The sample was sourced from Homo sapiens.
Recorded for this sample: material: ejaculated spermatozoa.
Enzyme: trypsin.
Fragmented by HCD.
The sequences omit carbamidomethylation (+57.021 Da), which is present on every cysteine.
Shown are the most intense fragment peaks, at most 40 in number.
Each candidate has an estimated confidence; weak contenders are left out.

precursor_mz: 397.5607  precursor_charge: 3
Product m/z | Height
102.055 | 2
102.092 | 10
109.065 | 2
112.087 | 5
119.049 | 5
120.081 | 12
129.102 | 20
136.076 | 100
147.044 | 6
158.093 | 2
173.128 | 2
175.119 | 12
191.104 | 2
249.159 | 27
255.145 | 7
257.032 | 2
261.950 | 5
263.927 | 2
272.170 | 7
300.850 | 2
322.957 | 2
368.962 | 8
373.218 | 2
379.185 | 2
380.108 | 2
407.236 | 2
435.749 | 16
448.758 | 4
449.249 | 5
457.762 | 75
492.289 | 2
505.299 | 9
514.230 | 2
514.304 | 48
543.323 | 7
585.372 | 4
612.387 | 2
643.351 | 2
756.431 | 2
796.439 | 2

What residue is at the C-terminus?
R, that is, arginine.

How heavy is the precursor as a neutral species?
Neutral mass = 3 × (m/z − 1.00728) = 1189.660 Da.

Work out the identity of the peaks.
imm. R-NH3 = 112.087, imm. Y = 136.076, y1-NH3 = 158.093, y1 = 175.119, a2 = 249.159, y2-NH3 = 255.145, y2 = 272.170, y3 = 373.218, y7^2 = 407.236, y8-H2O^2 = 448.758, y8-NH3^2 = 449.249, y8^2 = 457.762, y9-H2O^2 = 505.299, y9^2 = 514.304, y5 = 543.323, y7-NH3 = 796.439

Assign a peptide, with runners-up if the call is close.
YLTNRGLTPR - almost certain, 99%

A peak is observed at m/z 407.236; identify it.
For m/z 407.236, the assignment is y7^2: the last 7 residues (NRGLTPR), charge 2+.